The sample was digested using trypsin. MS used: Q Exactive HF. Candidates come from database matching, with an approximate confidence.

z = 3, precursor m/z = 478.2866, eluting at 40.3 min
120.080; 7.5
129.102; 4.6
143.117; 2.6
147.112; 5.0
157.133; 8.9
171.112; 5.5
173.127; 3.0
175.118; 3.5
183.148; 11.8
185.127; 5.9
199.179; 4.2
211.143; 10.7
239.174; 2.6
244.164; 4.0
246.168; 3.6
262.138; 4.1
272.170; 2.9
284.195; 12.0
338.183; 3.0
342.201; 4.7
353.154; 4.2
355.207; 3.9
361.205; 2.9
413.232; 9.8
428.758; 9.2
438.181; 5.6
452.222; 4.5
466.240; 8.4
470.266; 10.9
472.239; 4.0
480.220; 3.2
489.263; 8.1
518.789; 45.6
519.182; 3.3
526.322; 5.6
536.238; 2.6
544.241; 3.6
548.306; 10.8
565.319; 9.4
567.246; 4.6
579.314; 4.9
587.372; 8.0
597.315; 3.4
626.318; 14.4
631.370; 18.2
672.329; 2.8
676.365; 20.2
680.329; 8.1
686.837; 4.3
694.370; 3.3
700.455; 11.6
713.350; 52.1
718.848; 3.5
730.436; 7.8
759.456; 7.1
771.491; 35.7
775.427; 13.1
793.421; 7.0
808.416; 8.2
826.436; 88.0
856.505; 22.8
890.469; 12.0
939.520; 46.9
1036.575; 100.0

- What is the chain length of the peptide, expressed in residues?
  13 residues.

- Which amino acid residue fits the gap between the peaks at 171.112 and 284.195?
  Difference 113.083, in line with leucine or isoleucine (L/I) (residue mass 113.084).

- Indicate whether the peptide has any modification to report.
  The answer is no.

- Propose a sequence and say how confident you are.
    LGLIPLLSHQVDK: confident

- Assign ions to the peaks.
  y1-H2O+ = 129.102, a2+ = 143.117, y1+ = 147.112, b2+ = 171.112, int(IP-CO) = 183.148, int(IP) = 211.143, y2+ = 262.138, b3+ = 284.195, int(SHQ) = 353.154, y3+ = 361.205, int(SHQV) = 452.222, int(LSHQ) = 466.240, y8++ = 470.266, y4-NH3+ = 472.239, int(HQVD) = 480.220, y4+ = 489.263, y9++ = 518.789, y5+ = 626.318, y6+ = 713.350, y7+ = 826.436, y8+ = 939.520, y9+ = 1036.575